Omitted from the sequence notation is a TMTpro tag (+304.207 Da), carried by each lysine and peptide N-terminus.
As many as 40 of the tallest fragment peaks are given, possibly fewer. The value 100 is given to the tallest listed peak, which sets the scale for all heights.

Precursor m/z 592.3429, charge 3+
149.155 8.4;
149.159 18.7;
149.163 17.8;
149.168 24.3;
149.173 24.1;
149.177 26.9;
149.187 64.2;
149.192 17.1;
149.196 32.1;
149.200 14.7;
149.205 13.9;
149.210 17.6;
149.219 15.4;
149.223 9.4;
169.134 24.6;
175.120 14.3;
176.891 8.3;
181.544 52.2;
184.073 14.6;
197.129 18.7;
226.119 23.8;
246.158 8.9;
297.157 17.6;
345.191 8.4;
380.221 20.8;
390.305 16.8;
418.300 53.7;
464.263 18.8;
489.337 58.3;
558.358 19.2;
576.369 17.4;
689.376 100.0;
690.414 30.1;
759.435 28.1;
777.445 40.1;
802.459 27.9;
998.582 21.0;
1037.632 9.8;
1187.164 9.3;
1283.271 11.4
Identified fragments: y1 +R at 175.120 | y2 +A at 246.158 | y4 +AF at 464.263 | y6 +PQ at 689.376 | y6²⁺ at 345.191 | y7 +L at 802.459 | y9 +PV at 998.582 | b1 +L at 418.300 | b2 +A at 489.337 | b3 +S at 576.369 | b4 +N at 690.414 | b5 +S at 777.445 | b3-H2O at 558.358 | b5-H2O at 759.435 | a1 at 390.305 | int(PV-CO) at 169.134 | int(PV) at 197.129 | int(PQ) at 226.119 | int(PQA) at 297.157
Sequence: LASNSPVLPQAFAR
Est. probability: 99%
Calculated mass: 1774.0062 Da | Error: +0.4 ppm | Backbone bonds with an ion: 10 of 13 | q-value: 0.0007 | Neutral mass: 1774.007 Da

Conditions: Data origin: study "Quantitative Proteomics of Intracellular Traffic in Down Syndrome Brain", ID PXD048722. The sample material stems from Mus musculus. Peptides were produced with trypsin as the protease. Tandem mass spectra were obtained on Orbitrap Fusion.